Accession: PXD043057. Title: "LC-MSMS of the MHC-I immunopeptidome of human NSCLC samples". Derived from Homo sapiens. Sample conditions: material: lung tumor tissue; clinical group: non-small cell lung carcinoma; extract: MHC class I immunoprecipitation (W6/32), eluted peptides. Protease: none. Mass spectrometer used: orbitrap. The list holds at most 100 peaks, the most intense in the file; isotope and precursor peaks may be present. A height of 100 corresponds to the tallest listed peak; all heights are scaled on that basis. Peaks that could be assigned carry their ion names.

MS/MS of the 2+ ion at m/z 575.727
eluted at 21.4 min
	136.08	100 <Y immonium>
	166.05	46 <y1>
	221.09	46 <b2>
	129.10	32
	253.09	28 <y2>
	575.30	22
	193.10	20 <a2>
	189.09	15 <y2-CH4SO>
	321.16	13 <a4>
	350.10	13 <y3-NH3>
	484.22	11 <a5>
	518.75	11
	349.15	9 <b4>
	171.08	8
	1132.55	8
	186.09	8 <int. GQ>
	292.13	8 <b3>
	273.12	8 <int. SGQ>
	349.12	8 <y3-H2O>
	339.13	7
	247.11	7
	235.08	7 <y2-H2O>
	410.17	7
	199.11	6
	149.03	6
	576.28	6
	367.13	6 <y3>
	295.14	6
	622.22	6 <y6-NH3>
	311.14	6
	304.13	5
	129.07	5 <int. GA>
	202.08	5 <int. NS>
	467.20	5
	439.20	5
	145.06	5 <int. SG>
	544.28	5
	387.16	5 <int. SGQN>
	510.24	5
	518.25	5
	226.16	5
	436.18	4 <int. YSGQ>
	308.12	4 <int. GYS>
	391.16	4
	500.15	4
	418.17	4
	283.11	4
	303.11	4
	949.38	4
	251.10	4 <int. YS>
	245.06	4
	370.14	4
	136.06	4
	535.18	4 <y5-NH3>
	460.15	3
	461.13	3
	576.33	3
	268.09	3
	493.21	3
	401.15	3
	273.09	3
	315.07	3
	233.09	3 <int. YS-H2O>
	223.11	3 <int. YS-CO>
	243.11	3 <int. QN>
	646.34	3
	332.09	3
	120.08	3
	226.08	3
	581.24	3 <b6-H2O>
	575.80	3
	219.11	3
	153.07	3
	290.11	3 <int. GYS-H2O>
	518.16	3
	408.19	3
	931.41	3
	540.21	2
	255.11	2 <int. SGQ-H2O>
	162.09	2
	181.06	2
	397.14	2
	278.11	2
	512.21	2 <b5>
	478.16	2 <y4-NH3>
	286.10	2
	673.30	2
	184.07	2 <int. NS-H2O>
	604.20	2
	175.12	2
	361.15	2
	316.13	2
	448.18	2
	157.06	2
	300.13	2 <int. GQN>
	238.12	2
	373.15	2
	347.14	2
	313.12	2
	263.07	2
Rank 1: YGAGYSGQNSM[+15.9949] (prob. 0.99)
PTMs: oxidation on M11 | Chemical formula: C47H67N13O19S | Calculated mass: 1149.4397 Da | Cleavages seen: 7 of 10 | Protein: Heterogeneous nuclear ribonucleoprotein F (HNRNPF, P52597) | Taxon: Homo sapiens | Precursor neutral mass: 1149.439 Da